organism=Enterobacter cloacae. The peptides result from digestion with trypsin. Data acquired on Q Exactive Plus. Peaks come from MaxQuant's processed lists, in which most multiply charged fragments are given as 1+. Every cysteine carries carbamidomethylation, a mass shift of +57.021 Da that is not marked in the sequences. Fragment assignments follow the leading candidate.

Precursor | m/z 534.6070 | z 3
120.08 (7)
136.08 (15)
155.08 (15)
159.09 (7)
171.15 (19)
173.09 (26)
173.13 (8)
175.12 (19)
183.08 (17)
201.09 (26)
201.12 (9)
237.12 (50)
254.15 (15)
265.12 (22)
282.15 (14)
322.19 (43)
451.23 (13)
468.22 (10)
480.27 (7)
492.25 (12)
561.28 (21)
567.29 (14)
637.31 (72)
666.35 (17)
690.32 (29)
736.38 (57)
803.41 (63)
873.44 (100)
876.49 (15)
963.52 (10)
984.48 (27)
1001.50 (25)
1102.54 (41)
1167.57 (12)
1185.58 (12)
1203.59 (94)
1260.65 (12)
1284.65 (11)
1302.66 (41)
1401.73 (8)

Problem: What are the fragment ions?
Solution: 175.12 y1, 322.19 y2, 451.23 y3, 637.31 y4, 736.38 y5, 873.44 y6, 1001.50 y7, 1102.54 y8, 1203.59 y9, 1302.66 y10, 1401.73 y11, 201.09 b2, 984.48 y7-NH3, 492.25 y7-H2O^2, 1185.58 y9-H2O, 1284.65 y10-H2O, 183.08 b2-H2O, 282.15 b3-H2O, 567.29 b10-H2O^2, 173.09 a2, 173.13 VT-CO internal, 201.12 VT internal, 468.22 TTQH internal, 120.08 imm(F), 159.09 imm(W)

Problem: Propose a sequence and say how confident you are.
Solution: EAVVTTQHVWEFR
Certainty: 0.99

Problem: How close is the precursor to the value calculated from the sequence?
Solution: Calculated m/z: 534.6072; error: -0.4 ppm.

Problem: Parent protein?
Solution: Beta-galactosidase (lacZ, A0A7H8UJY5), residues 838 to 850.

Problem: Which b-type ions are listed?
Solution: b2.

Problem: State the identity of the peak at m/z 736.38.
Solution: What appears at m/z 736.38 is y5, namely the last 5 residues (VWEFR), charge 1+.